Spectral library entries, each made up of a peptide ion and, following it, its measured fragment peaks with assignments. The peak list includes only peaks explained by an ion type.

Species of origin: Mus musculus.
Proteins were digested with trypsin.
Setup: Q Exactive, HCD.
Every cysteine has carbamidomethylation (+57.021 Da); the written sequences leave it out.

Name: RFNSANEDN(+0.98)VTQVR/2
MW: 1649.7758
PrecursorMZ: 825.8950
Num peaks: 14
157.109 3 y1-H2O
175.119 26 y1
257.162 3 y2-NH3
602.363 41 y5
717.392 26 y6
816.887 19 prec-H2O 2+
817.386 100 prec-NH3 2+
819.372 5 b7
934.401 27 b8
1049.436 34 b9
1148.493 6 b10
1377.589 5 b12
1476.677 4 b13
1494.699 10 y13
ID confidence: 0.99

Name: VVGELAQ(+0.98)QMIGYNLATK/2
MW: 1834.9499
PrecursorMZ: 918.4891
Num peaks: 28
129.103 13 y1-H2O
130.086 13 y1-NH3
147.113 17 y1
171.150 42 a2
199.144 30 b2
248.161 20 y2
256.166 13 b3
286.140 19 VGE internal
300.156 49 GEL internal
319.198 21 y3
357.214 13 a4
371.192 27 GELA internal
385.211 29 b4
399.224 35 VGEL internal
432.282 13 y4
546.325 26 y5
698.374 15 b7
709.395 20 y6
766.411 100 y7
879.496 56 y8
1010.532 54 y9
1121.572 17 y10-NH3
1138.592 46 y10
1250.618 12 y11-NH3
1267.640 66 y11
1338.677 87 y12
1451.759 28 y13
1637.829 19 y15
ID confidence: 0.90